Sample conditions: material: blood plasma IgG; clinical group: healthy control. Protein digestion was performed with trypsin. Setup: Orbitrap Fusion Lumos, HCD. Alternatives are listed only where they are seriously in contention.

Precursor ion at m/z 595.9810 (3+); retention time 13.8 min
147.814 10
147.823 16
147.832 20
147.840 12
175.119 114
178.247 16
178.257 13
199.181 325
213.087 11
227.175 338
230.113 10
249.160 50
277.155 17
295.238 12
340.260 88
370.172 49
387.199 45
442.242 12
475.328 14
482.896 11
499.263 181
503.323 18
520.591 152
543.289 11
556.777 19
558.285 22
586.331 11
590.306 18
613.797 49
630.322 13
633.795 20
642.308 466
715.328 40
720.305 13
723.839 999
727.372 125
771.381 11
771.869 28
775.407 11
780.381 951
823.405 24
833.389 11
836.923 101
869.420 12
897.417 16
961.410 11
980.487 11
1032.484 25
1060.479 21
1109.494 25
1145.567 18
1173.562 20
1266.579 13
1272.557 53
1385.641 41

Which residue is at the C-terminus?
Arginine [R].

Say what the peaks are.
y1 175.119, y3 387.199, y5 543.289, y6 630.322, y7 727.372, y8 2+ 442.242, y9 2+ 499.263, y10 2+ 556.777, y11 2+ 613.797, y12 2+ 642.308, y13 2+ 723.839, y13 3+ 482.896, y14 2+ 780.381, y14 3+ 520.591, y15 2+ 836.923, y15 3+ 558.285, b2 227.175, b3 340.260, b4 503.323, y3-NH3 370.172, y9-NH3 980.487, y12-NH3 1266.579, y12-NH3 2+ 633.795, y13-NH3 2+ 715.328, y14-H2O 2+ 771.381, y14-NH3 2+ 771.869, a2 199.181, a4 475.328, parent-NH3 3+ 590.306, int PD 213.087, int IY-CO 249.160, int IY 277.155

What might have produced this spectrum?
- LLIYGNS[Formyl]NRPSGVPDR - highly likely